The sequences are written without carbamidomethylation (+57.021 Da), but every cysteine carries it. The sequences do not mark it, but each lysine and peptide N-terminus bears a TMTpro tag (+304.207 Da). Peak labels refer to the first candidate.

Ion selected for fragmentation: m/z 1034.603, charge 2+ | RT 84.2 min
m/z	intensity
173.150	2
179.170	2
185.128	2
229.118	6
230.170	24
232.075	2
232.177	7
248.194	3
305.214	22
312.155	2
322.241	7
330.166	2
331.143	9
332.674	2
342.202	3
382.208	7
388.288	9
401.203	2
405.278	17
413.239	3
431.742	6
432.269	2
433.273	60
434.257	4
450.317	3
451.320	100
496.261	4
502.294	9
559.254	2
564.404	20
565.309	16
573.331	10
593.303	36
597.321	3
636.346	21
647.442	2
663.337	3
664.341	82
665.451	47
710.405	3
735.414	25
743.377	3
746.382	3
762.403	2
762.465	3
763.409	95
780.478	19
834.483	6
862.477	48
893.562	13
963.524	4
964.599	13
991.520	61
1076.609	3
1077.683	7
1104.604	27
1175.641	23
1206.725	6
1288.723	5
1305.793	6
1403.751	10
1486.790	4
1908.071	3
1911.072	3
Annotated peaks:
- 451.32: y1+
- 763.41: b4+
- 664.34: b3+
- 991.52: b6+
- 433.27: b1+
- 862.48: b5+
- 665.45: y3+
- 593.30: b2+
- 1104.60: b7+
- 735.41: a4+
- 1175.64: b8+
- 305.21: tag ion
- 636.35: a3+
- 564.40: y2+
- 780.48: y4+
- 405.28: a1+
- 565.31: a2+
- 964.60: y6+
- 893.56: y5+
- 1403.75: b10+
- 331.14: CAV internal
- 1077.68: y7+
- 229.12: VE internal
- 834.48: a5+
- 1305.79: y9+
- 1206.73: y8+
- 1288.72: b9+
- 963.52: a6+
- 1486.79: b11-H2O+
- 1076.61: a7+
- 746.38: b4-NH3+
- 413.24: VELA internal
- 342.20: VEL internal
- 762.47: y4-H2O+
- 312.16: LDT-H2O internal
- 647.44: y3-H2O+
- 232.08: CA internal
- 330.17: LDT internal
- 401.20: ALDT internal
- 185.13: LA internal
Top candidate: QCAVVELALDTIK 99%
Mods: only the fixed ones | Backbone bonds with an ion: 12 of 12 | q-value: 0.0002 | Stretches of unproven order: none

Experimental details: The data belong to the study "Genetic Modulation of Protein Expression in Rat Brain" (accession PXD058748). The analysed material came from Rattus norvegicus. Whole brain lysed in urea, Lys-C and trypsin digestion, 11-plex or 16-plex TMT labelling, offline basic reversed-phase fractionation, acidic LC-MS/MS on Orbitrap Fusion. Sample conditions: material: whole brain. The peptides result from digestion with trypsin. Mass spectrometer: Orbitrap Fusion. Fragmentation method: HCD.